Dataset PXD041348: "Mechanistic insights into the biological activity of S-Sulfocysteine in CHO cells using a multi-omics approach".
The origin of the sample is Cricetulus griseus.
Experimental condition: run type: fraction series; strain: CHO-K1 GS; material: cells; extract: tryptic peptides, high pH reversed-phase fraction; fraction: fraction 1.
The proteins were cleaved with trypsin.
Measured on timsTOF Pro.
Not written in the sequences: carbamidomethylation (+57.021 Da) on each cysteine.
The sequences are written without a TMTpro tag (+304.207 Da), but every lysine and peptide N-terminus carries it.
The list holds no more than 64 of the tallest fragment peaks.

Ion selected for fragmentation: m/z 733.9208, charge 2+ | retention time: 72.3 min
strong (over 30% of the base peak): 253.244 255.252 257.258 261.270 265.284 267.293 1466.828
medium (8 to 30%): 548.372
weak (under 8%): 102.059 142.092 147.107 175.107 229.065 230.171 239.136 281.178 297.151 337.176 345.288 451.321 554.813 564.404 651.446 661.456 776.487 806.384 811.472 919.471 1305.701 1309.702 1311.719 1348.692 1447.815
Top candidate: AEGEDIPK
Probability: 0.70
Not ruled out: -
Precursor neutral mass: 1465.827 Da
What each peak is: 451.321 [y1], 548.372 [y2], 661.456 [y3], 776.487 [y4], 806.384 [b5], 919.471 [b6], 1466.828 [prec]